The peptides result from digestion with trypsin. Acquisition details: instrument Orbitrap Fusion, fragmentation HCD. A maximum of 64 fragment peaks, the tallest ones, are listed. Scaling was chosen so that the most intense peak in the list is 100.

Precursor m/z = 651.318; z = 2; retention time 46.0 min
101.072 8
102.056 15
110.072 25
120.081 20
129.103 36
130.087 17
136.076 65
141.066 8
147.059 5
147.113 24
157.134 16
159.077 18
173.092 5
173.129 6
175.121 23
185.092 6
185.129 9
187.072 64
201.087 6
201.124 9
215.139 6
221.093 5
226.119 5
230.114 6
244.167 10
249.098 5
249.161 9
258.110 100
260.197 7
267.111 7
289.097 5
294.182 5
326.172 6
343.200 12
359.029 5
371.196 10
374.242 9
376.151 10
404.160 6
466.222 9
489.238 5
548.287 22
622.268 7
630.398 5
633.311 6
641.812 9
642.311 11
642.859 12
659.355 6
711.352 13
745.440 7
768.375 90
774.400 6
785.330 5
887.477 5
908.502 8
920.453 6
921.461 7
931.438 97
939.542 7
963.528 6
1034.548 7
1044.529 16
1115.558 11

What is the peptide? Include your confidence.
GEALYGYC(+71.04)NLK - 90%

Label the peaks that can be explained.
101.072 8 none
102.056 15 imm. E
110.072 25 none
120.081 20 none
129.103 36 y1-H2O
130.087 17 y1-NH3
136.076 65 imm. Y
141.066 8 none
147.059 5 none
147.113 24 y1
157.134 16 internal AL-CO
159.077 18 a2
173.092 5 internal EA-CO
173.129 6 none
175.121 23 none
185.092 6 none
185.129 9 internal AL
187.072 64 b2
201.087 6 internal EA
201.124 9 none
215.139 6 none
221.093 5 internal YG
226.119 5 none
230.114 6 a3
244.167 10 none
249.098 5 none
249.161 9 none
258.110 100 b3
260.197 7 y2
267.111 7 none
289.097 5 internal C(+71.04)N
294.182 5 none
326.172 6 none
343.200 12 a4
359.029 5 none
371.196 10 b4
374.242 9 y3
376.151 10 none
404.160 6 none
466.222 9 y7²⁺
489.238 5 none
548.287 22 y4
622.268 7 none
630.398 5 none
633.311 6 none
641.812 9 none
642.311 11 precursor-H2O²⁺
642.859 12 none
659.355 6 none
711.352 13 y5
745.440 7 none
768.375 90 y6
774.400 6 none
785.330 5 none
887.477 5 none
908.502 8 none
920.453 6 none
921.461 7 none
931.438 97 y7
939.542 7 none
963.528 6 none
1034.548 7 none
1044.529 16 y8
1115.558 11 y9

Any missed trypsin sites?
No, none.

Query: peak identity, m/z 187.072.
The peak at m/z 187.072 is the ion b2, which here means the first 2 residues (GE), charge 1+.

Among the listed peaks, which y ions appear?
y1, y2, y3, y4, y5, y6, y7, y8 and y9.

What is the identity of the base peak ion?
You are looking at b3 at m/z 258.110, which corresponds to the first 3 residues (GEA), charge 1+.